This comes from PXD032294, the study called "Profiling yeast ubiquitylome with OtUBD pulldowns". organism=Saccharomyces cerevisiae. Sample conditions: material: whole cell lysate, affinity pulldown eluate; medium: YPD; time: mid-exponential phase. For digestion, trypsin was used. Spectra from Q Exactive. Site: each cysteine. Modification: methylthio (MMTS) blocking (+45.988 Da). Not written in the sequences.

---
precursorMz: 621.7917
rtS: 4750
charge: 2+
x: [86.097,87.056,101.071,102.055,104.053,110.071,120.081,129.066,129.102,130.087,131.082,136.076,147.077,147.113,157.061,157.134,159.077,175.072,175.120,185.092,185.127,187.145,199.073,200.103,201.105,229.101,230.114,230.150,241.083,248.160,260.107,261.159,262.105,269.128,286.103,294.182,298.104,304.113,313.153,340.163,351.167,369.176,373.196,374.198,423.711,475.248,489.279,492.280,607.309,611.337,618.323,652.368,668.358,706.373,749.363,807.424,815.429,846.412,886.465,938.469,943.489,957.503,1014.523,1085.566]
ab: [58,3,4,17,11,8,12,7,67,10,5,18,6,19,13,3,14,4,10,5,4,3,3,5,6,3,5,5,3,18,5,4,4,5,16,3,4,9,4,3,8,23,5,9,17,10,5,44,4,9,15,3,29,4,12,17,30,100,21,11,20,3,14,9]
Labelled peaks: y(1) 175.120 | y(4) 489.279 | y(5) 618.323 | y(6) 749.363 | y(7) 846.412 | y(7)^2 423.711 | b(2) 241.083 | b(3) 298.104 | Imm-N 87.056 | Imm-Q 101.071 | Imm-E 102.055 | Imm-M 104.053
Putative peptide: [-17.0265]-QEGVPMENTVR (confidence 95%)
Modified residues: cyclisation to pyroglutamate on the N-terminus; Formula: C51H83N15O19S; Calculated monoisotopic mass: 1241.5710 Da; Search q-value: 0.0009; Species: Saccharomyces cerevisiae; Neutral mass: 1241.569 Da; Residues the ladder does not order: Q1-E2, N8-V10
Probably mixed in: SSEMTVDPTFK [z=2] - y(1) 147.113 | b(2) 175.072 | y(2) 294.182 | b(3) 304.113 | y(4) 492.280 | y(5) 607.309 | y(6) 706.373 | y(7) 807.424 | y(8) 938.469